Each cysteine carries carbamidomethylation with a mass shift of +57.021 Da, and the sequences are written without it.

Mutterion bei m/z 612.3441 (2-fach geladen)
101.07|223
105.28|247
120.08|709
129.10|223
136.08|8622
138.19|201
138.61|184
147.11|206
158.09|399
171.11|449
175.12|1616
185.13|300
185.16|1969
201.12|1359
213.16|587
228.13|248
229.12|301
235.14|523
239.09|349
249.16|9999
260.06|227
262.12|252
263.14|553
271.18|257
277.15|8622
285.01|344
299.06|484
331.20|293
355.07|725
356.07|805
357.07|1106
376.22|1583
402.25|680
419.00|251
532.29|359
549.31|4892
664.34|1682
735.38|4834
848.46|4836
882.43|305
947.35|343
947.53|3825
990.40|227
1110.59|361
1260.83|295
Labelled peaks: -
Suggested sequence: not identified
Measured neutral mass: 1222.674 Da

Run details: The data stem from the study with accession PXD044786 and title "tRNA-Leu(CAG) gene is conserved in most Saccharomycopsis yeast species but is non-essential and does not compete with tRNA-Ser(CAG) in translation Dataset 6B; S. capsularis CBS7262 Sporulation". Organism(s): Saccharomycopsis capsularis. Protease for the digest: trypsin. The measurements used Q Exactive as the mass spectrometer and HCD for fragmentation.